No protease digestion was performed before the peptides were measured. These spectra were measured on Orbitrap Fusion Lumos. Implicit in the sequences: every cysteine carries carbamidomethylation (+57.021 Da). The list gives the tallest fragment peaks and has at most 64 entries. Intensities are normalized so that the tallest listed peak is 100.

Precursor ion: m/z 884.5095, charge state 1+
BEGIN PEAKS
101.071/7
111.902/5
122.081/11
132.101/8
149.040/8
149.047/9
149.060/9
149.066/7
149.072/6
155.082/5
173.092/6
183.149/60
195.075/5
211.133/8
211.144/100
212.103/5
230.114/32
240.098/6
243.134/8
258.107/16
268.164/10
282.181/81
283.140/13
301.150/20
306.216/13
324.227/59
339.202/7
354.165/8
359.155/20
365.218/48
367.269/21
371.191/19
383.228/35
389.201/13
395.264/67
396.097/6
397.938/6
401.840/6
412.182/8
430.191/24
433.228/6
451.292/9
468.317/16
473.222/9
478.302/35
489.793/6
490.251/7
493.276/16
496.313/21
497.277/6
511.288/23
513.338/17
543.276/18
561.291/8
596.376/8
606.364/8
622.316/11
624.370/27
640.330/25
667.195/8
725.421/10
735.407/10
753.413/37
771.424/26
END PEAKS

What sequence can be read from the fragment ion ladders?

The precursor ion (m/z 884.5095, charge 1+) has a neutral mass of 883.502 Da.

The y ladder begins at 19.018 (water plus a proton) and is read from the C-terminus:
y1 132.101: +113.083 = L/I
y3 389.201: +257.100 = perhaps A + W, or C(+57.02) + P, or E + Q (order unknown)
y4 490.251: +101.050 = T
y5 561.291: +71.040 = A
y7 771.424: +210.133 = perhaps L/I + P (order unknown)
Delta mass, final y ion to intact peptide (MH+): 113.09 = L/I

In the b series, reading runs from the N-terminus and begins at a proton (1.007):
b2 211.144: +210.137 = perhaps L/I + P (order unknown)
b3 324.227: +113.083 = L/I
b4 395.264: +71.037 = A
b5 496.313: +101.049 = T
b6 624.370: +128.057 = Q
b7 753.413: +129.043 = E
From: last b ion; to: whole peptide (MH+ - H2O); difference: 113.09 = L/I

Across the two ladders, b 211.144 to the complement of y 771.424: 97.05 = P

The peptide comes out as LPIATQEL, calculated mass 883.501 Da. These steps cannot tell L from I.

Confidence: 0.99
Peak identities: {"Q immonium": 101.071, "y1": 132.101, "int(AT-H2O)": 155.082, "int(AT)": 173.092, "a2": 183.149, "b2": 211.144, "int(TQ-H2O)": 212.103, "int(TQ)": 230.114, "int(QE-H2O)": 240.098, "y2-H2O": 243.134, "int(QE)": 258.107, "int(PIA)": 282.181, "int(ATQ-H2O)": 283.140, "int(ATQ)": 301.150, "b3": 324.227, "int(TQE)": 359.155, "a4": 367.269, "y3-H2O": 371.191, "int(PIAT)": 383.228, "y3": 389.201, "b4": 395.264, "int(ATQE)": 430.191, "a5": 468.317, "y4-NH3": 473.222, "b5-H2O": 478.302, "y4": 490.251, "b5": 496.313, "int(PIATQ)": 511.288, "y5-H2O": 543.276, "y5": 561.291, "a6": 596.376, "b6-H2O": 606.364, "b6": 624.370, "int(PIATQE)": 640.330, "a7": 725.421, "b7-H2O": 735.407, "b7": 753.413, "y7": 771.424}